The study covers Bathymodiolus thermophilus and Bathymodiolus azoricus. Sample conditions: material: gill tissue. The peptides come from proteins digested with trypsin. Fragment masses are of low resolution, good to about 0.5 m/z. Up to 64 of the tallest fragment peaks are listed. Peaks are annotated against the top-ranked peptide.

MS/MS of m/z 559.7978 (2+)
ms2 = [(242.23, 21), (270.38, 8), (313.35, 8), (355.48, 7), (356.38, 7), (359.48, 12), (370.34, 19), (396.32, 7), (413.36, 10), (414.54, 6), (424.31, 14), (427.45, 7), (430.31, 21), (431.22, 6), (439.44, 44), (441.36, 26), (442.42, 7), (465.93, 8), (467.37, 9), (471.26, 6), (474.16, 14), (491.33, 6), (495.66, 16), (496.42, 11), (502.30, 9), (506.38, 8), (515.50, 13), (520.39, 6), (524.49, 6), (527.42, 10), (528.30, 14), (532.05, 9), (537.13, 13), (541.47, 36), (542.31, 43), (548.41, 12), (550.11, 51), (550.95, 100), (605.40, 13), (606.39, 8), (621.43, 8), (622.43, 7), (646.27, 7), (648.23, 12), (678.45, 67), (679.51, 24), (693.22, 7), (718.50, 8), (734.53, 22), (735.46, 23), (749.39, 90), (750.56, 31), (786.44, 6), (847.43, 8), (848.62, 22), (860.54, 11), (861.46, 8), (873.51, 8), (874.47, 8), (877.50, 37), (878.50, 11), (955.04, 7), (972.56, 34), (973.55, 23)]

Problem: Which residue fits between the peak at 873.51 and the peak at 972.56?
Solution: Observed 99.05, residue mass 99.07, matched to valine (V).

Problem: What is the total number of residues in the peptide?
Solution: Length: 11 residues.

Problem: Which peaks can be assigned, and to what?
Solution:
359.48	y3 +IVK
506.38	y4 +M(ox)
621.43	y5 +D
678.45	y6 +G
749.39	y7 +A
877.50	y8 +Q
439.44	y8++
524.49	y10++ +GI
242.23	b3 +AGI
370.34	b4 +Q
441.36	b5 +A
873.51	b9
972.56	b10 +V
424.31	b5-NH3
413.36	a5
550.95	p-H2O++
442.42	b5 isotope
679.51	y6 isotope
750.56	y7 isotope
878.50	y8 isotope

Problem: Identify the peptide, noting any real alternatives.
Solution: AGIQAGDM(ox)IVK (almost certain)

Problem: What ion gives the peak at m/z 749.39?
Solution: Identity of m/z 749.39: y7 - the last 7 residues (AGDMIVK), charge 1+.

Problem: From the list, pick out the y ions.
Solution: y3, y4, y5, y6, y7, y8 and y10.

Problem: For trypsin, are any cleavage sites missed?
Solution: No site was missed.

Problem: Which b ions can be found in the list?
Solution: b3, b4, b5, b9 and b10.